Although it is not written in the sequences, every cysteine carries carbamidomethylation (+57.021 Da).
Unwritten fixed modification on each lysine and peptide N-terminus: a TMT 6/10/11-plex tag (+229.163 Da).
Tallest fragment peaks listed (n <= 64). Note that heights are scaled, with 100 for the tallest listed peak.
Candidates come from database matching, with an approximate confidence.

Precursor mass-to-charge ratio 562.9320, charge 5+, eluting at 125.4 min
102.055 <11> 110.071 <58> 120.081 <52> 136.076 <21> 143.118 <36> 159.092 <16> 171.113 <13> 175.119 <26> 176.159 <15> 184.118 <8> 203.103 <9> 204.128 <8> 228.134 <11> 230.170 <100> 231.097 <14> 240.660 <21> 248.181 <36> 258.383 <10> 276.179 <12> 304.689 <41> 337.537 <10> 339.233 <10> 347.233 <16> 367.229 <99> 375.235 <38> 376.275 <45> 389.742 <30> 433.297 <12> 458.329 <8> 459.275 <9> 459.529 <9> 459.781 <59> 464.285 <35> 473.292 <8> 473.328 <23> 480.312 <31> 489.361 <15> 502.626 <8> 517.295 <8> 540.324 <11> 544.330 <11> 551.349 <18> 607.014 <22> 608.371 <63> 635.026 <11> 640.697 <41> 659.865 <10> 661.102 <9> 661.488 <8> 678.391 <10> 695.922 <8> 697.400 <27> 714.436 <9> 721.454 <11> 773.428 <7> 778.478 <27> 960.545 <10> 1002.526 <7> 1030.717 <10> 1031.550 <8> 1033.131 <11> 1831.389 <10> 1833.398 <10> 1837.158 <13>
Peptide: HLAGLGLTEAIDKN[+0.9840]KADLSR
Posterior probability: 95%
PTMs: deamidation on N14
Chemical formula: C115[13C]12H215N30[15N]3O37
Calculated monoisotopic mass: 2809.6270 Da
Precursor error: -1.2 ppm
Cleavages seen: 15 of 19
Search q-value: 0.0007
Order not shown by the fragments: E9-A10, K15-D17, L18-S19
Annotated peaks: 230.170: intact tag, 367.229: b1, 608.371: b4, 459.781: y6^2, 110.071: immonium H, 304.689: b4^2, 640.697: y13^3, 375.235: y3, 143.118: int GL-CO, 464.285: y8^3, 480.312: b2, 389.742: b6^2, 697.400: y15^3, 778.478: b6, 175.119: y1, 607.014: y12^3, 240.660: b2^2, 551.349: b3, 231.097: int TE, 171.113: int GL, 276.179: b3^2, 544.330: int N[+0.9840]KA, 540.324: y10^3, 228.134: int GLG, 721.454: b5, 102.055: immonium E, 678.391: y14^3, 960.545: y13^2, 339.233: a1, 203.103: int TE-CO, 184.118: b1^2, 695.922: y8^2, 473.292: int DK, 502.626: y9^3, 517.295: y7^2

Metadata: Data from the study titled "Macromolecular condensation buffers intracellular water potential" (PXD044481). Taxonomy: Mus musculus. Sample details: material: primary lung fibroblasts; tmt channels: control, hypoosmotic, hyperosmotic, low temperature, high temperature (duplicates) mixed in one run. Peptides were produced with trypsin as the protease. MS2 spectra: HCD, acquired on Q Exactive.